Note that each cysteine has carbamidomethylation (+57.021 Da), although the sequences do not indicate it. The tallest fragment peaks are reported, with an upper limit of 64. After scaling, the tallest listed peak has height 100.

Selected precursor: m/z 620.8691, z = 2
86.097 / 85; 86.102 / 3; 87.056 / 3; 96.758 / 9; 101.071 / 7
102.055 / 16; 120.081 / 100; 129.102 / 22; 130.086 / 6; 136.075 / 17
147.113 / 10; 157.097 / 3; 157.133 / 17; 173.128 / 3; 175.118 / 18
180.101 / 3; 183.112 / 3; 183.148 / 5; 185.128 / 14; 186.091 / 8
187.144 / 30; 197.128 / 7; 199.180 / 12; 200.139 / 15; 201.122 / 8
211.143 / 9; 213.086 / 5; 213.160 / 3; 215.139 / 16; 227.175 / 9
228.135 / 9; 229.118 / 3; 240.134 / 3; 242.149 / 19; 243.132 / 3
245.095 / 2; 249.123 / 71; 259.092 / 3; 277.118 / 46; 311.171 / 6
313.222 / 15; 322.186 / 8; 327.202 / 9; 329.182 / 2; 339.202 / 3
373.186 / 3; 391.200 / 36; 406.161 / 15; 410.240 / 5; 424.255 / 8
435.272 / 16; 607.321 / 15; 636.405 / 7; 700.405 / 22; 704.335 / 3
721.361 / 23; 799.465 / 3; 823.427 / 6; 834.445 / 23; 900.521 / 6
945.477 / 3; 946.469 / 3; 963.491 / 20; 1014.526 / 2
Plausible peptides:
  LAGVTVPLVPM[Oxidation]K (confident, 99%)
Calculated monoisotopic mass: 1239.7261 Da
Intensity explained: 36%
Peak annotations: 86.097 -> immonium L/I, 129.102 -> y1-H2O, 130.086 -> y1-NH3, 147.113 -> y1, 157.133 -> a2, 185.128 -> b2, 228.135 -> internal AGV, 242.149 -> b3, 277.118 -> y2-NH3, 327.202 -> y3-CH4SO, 329.182 -> internal AGVT, 391.200 -> y3, 424.255 -> b5-H2O, 636.405 -> y6-CH4SO, 700.405 -> y6, 799.465 -> y7, 900.521 -> y8
Further peaks fit a co-eluting peptide: FEELNGDLFR, charge 2, m/z 620.30; its peaks: 175.118 -> y1, 322.186 -> y2, 406.161 -> b3, 435.272 -> y3, 607.321 -> y5, 721.361 -> y6, 834.445 -> y7, 963.491 -> y8

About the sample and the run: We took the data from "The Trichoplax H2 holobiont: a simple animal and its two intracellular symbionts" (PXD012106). The sample was sourced from Trichoplax sp. H2. Recorded for this sample: material: whole animals. The digesting enzyme was trypsin. Spectra were acquired by HCD fragmentation; the instrument was Q Exactive.